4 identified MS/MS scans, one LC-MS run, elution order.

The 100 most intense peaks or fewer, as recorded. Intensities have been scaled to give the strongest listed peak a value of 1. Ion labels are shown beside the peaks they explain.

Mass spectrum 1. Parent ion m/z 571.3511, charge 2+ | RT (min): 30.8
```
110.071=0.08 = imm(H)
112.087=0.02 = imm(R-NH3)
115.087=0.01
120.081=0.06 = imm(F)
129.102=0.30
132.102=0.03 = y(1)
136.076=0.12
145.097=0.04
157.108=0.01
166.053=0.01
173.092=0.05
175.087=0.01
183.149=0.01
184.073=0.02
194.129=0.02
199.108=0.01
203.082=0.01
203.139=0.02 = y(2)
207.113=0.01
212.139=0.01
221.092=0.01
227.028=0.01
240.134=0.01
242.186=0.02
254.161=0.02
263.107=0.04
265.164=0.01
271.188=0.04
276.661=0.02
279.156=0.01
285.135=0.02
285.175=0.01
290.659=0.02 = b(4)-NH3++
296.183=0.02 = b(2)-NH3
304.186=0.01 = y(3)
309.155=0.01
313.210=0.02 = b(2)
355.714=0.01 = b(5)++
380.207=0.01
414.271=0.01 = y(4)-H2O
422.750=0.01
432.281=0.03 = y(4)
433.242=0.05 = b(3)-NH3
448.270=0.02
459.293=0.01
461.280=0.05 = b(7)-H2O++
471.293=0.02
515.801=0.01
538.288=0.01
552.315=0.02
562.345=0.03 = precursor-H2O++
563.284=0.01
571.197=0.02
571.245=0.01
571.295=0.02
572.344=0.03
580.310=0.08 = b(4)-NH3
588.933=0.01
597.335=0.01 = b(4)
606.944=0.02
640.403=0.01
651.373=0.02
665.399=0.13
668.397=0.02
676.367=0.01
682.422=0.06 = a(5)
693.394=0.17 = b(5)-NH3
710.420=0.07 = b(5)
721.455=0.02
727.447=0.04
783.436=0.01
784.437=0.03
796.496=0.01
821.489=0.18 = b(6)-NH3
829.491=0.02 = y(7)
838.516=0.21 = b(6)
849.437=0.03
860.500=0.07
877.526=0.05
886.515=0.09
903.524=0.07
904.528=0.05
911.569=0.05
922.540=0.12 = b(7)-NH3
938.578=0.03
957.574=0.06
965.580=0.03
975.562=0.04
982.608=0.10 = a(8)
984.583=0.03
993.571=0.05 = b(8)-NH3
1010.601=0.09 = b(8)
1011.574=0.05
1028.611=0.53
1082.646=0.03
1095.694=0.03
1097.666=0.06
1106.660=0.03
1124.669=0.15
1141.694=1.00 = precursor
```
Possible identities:
1. RRHFLKTAL: 0.99
Neutral mass: 1140.688 Da

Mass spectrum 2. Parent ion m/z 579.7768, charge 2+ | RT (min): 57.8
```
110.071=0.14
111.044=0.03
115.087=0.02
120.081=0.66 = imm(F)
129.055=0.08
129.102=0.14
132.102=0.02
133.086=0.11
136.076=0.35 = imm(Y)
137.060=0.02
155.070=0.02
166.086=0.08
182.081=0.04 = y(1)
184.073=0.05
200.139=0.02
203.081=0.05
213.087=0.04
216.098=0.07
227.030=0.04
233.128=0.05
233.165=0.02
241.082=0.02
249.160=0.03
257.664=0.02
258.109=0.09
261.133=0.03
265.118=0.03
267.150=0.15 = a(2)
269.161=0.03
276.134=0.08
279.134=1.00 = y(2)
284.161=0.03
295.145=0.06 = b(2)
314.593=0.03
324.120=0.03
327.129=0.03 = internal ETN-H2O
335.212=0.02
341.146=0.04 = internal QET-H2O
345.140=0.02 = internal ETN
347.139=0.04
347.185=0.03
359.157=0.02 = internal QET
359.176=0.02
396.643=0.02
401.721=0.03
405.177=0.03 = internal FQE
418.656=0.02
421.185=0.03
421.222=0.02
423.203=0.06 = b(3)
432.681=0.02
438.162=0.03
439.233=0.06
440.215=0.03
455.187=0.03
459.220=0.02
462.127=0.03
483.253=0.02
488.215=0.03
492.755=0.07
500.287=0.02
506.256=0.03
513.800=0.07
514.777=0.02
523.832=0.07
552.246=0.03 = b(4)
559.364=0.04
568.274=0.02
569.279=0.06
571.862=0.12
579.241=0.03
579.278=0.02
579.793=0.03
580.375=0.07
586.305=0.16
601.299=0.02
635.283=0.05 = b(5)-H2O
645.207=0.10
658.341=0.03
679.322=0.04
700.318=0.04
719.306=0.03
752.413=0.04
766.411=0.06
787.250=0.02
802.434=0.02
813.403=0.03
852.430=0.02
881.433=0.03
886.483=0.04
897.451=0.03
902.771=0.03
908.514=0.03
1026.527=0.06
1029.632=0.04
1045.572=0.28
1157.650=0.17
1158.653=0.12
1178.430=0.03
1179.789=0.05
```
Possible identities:
1. FFQETNIPY: 0.99
Neutral mass: 1157.539 Da

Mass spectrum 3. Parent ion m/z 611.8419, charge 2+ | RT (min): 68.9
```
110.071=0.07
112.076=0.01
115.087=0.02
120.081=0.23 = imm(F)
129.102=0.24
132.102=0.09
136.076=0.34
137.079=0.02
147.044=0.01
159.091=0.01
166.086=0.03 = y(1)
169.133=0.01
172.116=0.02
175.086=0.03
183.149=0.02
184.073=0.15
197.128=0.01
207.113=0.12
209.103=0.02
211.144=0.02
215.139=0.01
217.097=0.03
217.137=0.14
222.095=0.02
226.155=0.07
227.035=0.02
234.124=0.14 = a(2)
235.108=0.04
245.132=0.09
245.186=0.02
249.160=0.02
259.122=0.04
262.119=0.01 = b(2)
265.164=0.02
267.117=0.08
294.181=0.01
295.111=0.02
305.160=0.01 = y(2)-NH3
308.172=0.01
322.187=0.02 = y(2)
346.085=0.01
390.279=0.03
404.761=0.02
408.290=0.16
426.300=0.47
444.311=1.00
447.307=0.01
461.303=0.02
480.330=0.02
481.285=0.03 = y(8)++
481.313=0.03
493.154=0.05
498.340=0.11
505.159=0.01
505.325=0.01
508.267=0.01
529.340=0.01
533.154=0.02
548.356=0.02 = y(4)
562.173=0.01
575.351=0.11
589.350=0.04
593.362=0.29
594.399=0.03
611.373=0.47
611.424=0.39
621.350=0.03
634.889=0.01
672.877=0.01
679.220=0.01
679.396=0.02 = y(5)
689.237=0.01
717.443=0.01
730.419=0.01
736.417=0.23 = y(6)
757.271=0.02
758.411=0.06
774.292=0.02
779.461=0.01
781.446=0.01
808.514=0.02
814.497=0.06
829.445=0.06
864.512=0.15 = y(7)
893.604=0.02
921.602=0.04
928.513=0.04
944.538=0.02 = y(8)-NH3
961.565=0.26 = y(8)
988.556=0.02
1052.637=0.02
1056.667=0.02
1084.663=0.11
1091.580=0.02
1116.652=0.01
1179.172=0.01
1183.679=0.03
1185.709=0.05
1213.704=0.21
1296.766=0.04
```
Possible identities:
1. NFPKGMLLRF: 0.99
Neutral mass: 1221.669 Da

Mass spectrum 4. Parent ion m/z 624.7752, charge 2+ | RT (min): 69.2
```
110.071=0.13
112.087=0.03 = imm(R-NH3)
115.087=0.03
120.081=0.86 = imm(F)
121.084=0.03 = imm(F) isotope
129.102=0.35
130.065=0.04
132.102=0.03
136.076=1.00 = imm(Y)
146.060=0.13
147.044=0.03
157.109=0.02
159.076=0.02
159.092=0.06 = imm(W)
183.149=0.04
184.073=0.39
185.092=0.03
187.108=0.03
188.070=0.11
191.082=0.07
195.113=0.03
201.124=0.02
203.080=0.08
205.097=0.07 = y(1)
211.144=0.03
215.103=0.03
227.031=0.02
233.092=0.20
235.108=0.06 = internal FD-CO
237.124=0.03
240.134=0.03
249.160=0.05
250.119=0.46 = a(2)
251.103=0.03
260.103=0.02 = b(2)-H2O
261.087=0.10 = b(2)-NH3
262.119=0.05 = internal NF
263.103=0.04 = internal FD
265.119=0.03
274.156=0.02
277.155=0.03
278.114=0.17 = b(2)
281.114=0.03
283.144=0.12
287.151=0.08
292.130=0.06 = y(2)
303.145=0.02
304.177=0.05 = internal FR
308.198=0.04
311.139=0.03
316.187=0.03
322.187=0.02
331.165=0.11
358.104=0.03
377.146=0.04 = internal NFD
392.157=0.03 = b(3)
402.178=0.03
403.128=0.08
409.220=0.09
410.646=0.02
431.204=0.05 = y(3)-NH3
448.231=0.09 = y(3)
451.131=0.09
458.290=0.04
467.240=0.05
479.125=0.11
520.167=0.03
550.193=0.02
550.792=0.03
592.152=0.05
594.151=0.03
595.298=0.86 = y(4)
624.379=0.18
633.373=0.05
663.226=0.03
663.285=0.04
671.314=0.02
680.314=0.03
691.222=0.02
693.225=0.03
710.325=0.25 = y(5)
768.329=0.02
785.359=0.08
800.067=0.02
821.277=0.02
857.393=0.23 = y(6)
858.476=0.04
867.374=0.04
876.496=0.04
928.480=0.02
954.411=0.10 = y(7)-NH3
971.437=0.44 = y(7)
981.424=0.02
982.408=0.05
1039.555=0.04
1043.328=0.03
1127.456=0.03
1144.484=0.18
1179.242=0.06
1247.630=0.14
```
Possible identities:
1. NYNFDFRSW: 0.99
Neutral mass: 1247.536 Da

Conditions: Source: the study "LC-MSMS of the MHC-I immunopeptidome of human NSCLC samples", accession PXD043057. Sample: Homo sapiens. Sample conditions: material: lung tumor tissue; clinical group: non-small cell lung carcinoma; extract: MHC class I immunoprecipitation (W6/32), eluted peptides. The spectra come from peptides that were not subjected to protease digestion. Instrument | orbitrap.